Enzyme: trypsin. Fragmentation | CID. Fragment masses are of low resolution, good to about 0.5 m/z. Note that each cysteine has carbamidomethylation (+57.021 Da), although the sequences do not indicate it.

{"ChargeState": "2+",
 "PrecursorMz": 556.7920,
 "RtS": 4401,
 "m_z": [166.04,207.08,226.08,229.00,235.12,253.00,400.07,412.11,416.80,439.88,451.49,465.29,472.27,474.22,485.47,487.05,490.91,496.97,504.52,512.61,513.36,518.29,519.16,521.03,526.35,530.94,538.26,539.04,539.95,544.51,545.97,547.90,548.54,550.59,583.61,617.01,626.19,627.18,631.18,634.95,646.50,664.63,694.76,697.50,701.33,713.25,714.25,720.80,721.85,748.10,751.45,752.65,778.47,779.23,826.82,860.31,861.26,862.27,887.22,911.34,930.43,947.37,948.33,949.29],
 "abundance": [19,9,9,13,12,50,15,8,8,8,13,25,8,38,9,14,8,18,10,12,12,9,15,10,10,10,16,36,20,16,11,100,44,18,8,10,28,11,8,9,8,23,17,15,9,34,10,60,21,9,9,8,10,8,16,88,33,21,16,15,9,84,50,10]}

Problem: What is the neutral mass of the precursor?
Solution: It comes to 1111.569 Da, via (m/z − 1.00728) × 2.

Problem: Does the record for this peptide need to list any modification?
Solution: No, nothing to report.

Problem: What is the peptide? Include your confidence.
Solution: KPWTLSFSF
ID confidence: 99%
Lower-ranked matches: none

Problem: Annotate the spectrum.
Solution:
precursor-H2O++	547.90
b7	860.31
b8	947.37
b8 13C	948.33
y2	253.00
precursor-NH3++	548.54
b8++	474.22
b6	713.25
b7 13C	861.26
b5	626.19
y1	166.04
y7	887.22
y3	400.07
y4	487.05
b5 13C	627.18
b6 13C	714.25
y6	701.33
b2	226.08
b3	412.11

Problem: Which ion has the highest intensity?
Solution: The peak at m/z 547.90 is assigned to precursor-H2O++, which represents the whole peptide after loss of water.

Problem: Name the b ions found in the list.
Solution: b2, b3, b5, b6, b7 and b8.

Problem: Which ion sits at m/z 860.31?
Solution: Peak at m/z 860.31, assigned b7: the first 7 residues (KPWTLSF), charge 1+.